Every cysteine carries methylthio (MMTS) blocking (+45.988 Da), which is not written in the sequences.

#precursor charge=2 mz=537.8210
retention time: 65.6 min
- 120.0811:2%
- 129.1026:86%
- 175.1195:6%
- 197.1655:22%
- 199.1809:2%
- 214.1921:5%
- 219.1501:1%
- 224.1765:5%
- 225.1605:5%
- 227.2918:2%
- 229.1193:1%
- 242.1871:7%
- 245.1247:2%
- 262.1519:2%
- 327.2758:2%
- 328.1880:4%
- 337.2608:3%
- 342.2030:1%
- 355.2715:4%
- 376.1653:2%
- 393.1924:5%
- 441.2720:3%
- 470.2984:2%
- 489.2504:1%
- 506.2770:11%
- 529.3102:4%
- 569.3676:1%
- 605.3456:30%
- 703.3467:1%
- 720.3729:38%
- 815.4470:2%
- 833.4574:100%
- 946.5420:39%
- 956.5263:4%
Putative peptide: KIIDVLMSR [firm]
Modifications: none; Calculated mass: 1073.6267 Da; Precursor mass error: +0.7 ppm; Backbone bonds with an ion: 8 of 8; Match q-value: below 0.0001; Observed mass: 1073.627 Da; Order not shown by the fragments: none
Labelled peaks: {"y1": 175.12, "y2": 262.15, "y3": 393.19, "y4": 506.28, "y5": 605.35, "y6": 720.37, "y7": 833.46, "y8": 946.54, "b2": 242.19, "b3": 355.27, "b4": 470.30, "b5": 569.37, "y2-NH3": 245.12, "y3-NH3": 376.17, "y4-NH3": 489.25, "y6-NH3": 703.35, "y7-H2O": 815.45, "b2-H2O": 224.18, "b2-NH3": 225.16, "b3-H2O": 337.26, "a2": 214.19, "a3": 327.28, "p-NH3²⁺": 529.31, "int ID": 229.12, "int IDV": 328.19, "int IID": 342.20, "int IIDV": 441.27}

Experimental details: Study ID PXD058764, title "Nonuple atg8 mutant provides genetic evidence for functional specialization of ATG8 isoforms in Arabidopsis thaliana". The specimen is from Arabidopsis thaliana. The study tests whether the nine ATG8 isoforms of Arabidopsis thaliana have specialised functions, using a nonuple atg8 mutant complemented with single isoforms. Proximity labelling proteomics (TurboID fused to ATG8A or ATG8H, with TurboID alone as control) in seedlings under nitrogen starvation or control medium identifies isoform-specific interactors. Experimental condition: strain: Col-0; material: seedlings, 7-day-old; extract: streptavidin pull-down of biotinylated proteins, on-bead trypsin digest. Digest: trypsin. Acquisition details: instrument Orbitrap Exploris 480, fragmentation HCD.